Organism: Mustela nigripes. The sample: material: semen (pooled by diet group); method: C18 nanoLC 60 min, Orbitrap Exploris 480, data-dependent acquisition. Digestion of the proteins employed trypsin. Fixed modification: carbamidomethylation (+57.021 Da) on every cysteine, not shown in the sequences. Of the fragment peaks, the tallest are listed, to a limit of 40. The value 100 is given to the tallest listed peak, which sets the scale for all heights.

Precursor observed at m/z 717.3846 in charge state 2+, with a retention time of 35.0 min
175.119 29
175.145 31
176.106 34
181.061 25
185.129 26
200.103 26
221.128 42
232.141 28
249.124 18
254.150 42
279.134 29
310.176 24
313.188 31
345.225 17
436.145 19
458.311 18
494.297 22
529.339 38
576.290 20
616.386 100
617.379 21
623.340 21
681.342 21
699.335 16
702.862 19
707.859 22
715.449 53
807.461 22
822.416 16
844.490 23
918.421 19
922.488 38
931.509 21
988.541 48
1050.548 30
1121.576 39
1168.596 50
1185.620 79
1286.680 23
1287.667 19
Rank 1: LAQAQDALEALYK
P(correct): 99%
Lower-ranked matches: none in contention
PTMs: none | Molecular formula: C64H104N16O21 | Calculated mass: 1432.7562 Da | Intensity explained: 22% | Cleavages seen: 9 of 12 | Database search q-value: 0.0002 | Neutral mass: 1432.755 Da
Annotated peaks: {"1121.58": "y10", "922.49": "y8", "313.19": "b3", "1050.55": "y9", "185.13": "b2", "310.18": "y2", "807.46": "y7", "494.30": "y4", "623.34": "y5", "1287.67": "b12"}